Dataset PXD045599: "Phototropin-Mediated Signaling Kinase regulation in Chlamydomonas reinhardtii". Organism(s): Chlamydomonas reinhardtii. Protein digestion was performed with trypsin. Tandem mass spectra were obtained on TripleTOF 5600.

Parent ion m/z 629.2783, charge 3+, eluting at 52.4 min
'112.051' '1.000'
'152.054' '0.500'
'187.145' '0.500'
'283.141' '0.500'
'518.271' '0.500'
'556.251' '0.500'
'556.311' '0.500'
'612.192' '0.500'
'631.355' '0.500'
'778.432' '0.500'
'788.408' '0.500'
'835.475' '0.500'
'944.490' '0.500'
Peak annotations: y4 518.271; y5 +L 631.355; y6 +F 778.432
Peptide: TEEGGTM[Oxidation]EAADFLNAWK
Confidence in the match: tentative
Measured neutral mass: 1884.813 Da